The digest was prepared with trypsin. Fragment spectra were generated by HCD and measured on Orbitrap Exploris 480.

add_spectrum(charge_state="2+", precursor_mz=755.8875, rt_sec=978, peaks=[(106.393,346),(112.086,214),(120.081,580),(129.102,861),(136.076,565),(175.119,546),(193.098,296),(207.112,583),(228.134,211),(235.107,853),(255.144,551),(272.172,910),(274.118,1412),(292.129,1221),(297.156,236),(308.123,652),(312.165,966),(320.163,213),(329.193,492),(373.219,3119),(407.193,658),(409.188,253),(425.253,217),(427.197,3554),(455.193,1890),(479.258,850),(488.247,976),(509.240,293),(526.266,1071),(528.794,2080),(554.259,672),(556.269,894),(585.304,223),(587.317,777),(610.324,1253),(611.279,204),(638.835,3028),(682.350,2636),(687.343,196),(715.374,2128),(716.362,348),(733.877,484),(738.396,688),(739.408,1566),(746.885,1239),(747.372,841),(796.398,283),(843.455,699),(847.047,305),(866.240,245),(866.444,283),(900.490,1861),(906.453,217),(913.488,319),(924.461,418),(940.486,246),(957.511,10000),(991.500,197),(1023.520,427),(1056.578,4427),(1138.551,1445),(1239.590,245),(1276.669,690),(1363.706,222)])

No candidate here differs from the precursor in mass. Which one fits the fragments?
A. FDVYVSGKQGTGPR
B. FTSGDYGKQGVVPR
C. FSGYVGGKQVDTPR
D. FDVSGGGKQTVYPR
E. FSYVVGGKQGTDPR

Chosen: C (FSGYVGGKQVDTPR).

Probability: 99%
Fragment assignments: 957.51: y_9, 1056.58: y_10, 427.20: a_4, 373.22: y_3, 638.84: y_12^2, 682.35: y_13^2, 715.37: y_6, 528.79: y_10^2, 455.19: b_4, 900.49: y_8, 1138.55: b_11, 274.12: b_3-18, 610.32: y_11^2, 746.89: precursor-18^2, 292.13: b_3, 526.27: a_5, 488.25: y_4, 272.17: y_2, 235.11: b_2, 479.26: y_9^2, 747.37: precursor-17^2, 587.32: y_5, 1276.67: y_12, 554.26: b_5, 407.19: internal SGYV, 308.12: internal SGY, 207.11: a_2, 120.08: imm(F), 136.08: imm(Y), 255.14: y_2-17, 175.12: y_1, 1023.52: b_10, 924.46: b_9, 796.40: b_8, 940.49: y_9-17, 1239.59: b_12, 1363.71: y_13, 906.45: b_9-18, 112.09: imm(R-17), 320.16: internal GYV, 228.13: internal QV, 611.28: b_6